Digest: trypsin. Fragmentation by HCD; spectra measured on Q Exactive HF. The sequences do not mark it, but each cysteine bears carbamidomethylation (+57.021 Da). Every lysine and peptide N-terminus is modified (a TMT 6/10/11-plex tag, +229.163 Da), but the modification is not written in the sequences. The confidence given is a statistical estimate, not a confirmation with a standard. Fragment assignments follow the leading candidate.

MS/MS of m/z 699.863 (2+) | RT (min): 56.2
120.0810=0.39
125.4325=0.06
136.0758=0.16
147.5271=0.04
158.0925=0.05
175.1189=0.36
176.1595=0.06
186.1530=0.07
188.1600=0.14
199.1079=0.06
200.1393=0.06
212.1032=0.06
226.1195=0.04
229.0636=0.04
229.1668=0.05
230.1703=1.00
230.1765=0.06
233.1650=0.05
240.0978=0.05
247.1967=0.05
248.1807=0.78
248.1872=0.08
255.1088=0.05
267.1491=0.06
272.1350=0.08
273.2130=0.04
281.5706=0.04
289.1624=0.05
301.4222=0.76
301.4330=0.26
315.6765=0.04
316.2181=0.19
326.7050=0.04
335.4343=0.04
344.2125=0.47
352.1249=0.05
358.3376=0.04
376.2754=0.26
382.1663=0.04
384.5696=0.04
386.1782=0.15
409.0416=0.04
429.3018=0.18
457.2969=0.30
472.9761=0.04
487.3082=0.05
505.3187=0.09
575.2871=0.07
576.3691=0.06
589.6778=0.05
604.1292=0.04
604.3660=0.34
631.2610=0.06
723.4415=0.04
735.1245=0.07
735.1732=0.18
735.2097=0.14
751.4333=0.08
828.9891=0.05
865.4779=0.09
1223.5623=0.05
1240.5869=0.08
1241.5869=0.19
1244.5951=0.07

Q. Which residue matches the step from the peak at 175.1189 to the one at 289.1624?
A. The two peaks differ by 114.0435; this matches asparagine (N), residue mass 114.0429.

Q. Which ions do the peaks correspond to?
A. {"120.0810": "immonium F", "158.0925": "y1-NH3", "175.1189": "y1", "230.1703": "cleaved tag", "272.1350": "y2-NH3", "289.1624": "y2", "316.2181": "a1", "344.2125": "b1", "386.1782": "y3-NH3", "429.3018": "a2", "457.2969": "b2", "576.3691": "a3", "604.3660": "b3", "631.2610": "y5-NH3", "723.4415": "a4", "751.4333": "b4", "865.4779": "b5"}

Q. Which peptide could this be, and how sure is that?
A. NLFFNMNNR
ID confidence: 0.99